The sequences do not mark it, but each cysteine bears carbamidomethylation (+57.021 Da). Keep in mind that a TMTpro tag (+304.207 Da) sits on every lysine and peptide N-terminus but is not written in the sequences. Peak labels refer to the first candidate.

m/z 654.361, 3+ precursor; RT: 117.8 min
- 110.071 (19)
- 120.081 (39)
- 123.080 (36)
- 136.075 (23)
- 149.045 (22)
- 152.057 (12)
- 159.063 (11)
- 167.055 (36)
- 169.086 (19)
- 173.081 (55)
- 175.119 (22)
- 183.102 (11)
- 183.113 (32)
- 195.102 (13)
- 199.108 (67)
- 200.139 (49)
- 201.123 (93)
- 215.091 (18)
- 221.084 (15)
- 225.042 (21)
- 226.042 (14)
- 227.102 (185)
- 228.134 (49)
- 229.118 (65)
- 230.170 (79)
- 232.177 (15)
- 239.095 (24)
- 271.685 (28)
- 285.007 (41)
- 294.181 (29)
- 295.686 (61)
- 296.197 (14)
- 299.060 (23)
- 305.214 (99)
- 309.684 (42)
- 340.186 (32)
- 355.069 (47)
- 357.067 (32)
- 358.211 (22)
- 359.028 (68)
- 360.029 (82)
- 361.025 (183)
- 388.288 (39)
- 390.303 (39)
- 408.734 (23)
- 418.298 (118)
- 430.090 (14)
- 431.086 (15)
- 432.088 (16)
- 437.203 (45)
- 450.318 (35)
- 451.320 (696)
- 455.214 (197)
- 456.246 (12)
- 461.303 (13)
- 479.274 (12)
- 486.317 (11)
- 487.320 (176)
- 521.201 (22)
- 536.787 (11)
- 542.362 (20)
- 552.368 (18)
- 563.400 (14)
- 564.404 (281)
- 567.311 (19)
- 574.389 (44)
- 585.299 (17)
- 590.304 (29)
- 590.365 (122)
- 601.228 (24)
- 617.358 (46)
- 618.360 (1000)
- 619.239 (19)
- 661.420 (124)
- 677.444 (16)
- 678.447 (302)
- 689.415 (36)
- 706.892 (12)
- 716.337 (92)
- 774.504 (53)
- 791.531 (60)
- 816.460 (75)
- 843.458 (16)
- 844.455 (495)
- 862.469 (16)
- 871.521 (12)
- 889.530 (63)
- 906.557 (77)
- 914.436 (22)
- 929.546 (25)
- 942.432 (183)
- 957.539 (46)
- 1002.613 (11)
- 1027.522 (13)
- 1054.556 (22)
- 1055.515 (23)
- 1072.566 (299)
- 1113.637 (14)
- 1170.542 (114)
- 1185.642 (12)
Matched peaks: {"y1+ +K": 451.320, "y2+ +L": 564.404, "y3+ +N": 678.447, "y4+ +L": 791.531, "y5+ +D": 906.557, "b1+ +I": 418.298, "b2+ +S[Phospho]": 585.299, "b3+ +M": 716.337, "b5+ +PE": 942.432, "b6+ +I": 1055.515, "b7+ +D": 1170.542, "y3-NH3+": 661.420, "y4-NH3+": 774.504, "y5-NH3+": 889.530, "y6-NH3+": 1002.613, "b2-H3PO4+": 487.320, "b3-H3PO4+": 618.360, "b5-H3PO4+": 844.455, "b6-H3PO4+": 957.539, "b7-H3PO4+": 1072.566, "b8-H3PO4+": 1185.642, "a1+": 390.303, "a5+": 914.436, "a6+": 1027.522, "int. PE-CO": 199.108, "int. LN-CO": 200.139, "int. ID-CO": 201.123, "int. PE": 227.102, "int. LN": 228.134, "int. ID": 229.118, "int. PEI": 340.186, "int. PEID": 455.214, "int. IDLN": 456.246, "intact tag": 305.214}
Call: IS[Phospho]MPEIDLNLK
Chance of being right: 0.99
PTMs: phosphorylation on S2
Chemical formula: C72[13C]14H148N15[15N]4O27PS
Matched intensity: 71%
Bonds covered: 9 of 10
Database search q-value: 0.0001
Protein: AHNAK nucleoprotein (Ahnak, E9Q616)
Precursor neutral mass: 1960.061 Da
Order not fixed by the main ion series: P4-E5

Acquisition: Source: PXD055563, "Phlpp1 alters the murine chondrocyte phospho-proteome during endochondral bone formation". Sample organism: Mus musculus. Sample conditions: material: chondrocytes; extract: phosphopeptide enriched (Fe-NTA); fraction: 05. The peptides result from digestion with trypsin. Instrument | Orbitrap Fusion Lumos.